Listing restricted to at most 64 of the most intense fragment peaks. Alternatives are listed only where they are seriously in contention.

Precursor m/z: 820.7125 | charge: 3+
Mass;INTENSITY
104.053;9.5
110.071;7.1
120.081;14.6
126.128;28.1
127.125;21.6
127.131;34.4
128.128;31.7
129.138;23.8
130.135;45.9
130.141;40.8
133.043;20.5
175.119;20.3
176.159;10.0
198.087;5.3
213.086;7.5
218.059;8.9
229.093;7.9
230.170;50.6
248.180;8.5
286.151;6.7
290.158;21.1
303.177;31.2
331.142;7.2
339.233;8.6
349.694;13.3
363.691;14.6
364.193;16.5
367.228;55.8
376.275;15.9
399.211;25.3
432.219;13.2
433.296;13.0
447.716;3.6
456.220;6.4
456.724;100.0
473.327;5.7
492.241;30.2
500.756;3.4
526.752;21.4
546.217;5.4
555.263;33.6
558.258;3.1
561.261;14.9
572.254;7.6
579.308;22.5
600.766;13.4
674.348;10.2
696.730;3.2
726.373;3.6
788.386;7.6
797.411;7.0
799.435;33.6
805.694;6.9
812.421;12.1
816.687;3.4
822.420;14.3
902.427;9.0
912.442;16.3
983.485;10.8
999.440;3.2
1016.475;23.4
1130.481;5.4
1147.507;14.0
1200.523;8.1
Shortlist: {"TKHPDFADAC[Carbamidomethyl]GLMNNNIEEQR": "probable, 90%"}
Error: +8.1 ppm
Matched intensity: 27%
Backbone bonds with an ion: 12 of 20
Source protein: Dynamin-1-like protein (DNM1L, O00429)
Residues: 496-516
Species: Homo sapiens
Identified fragments: 303.177 [y2]; 492.241 [b9 2+]; 1016.475 [y8]; 133.043 [imm. C(cam)]; 175.119 [y1]; 561.261 [y4]; 120.081 [imm. F]; 1147.507 [y9]; 600.766 [b11 2+]; 432.219 [y3]; 674.348 [y5]; 104.053 [imm. M]; 902.427 [y7]; 1200.523 [b11]; 572.254 [b10 2+]; 788.386 [y6]; 331.142 [internal C[Carbamidomethyl]GL]; 110.071 [imm. H]; 286.151 [y2-NH3]; 456.220 [internal NNNI]; 546.217 [internal PDFAD]; 1130.481 [y9-NH3]; 447.716 [b8-H2O 2+]; 999.440 [y8-NH3]

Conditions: Derived from Homo sapiens. FASP tryptic digestion, TMT-10plex labelling, pooled and separated by HiRIEF isoelectric focusing (IPG strips), fractions run on nano C18 LC with Q Exactive, HCD MS/MS top 5. Recorded for this sample: strain: U1810; material: lung cancer cell line cells; time: 32 h after transfection; method: TMT-10plex, HiRIEF, Q Exactive. Fragment ions were generated by HCD.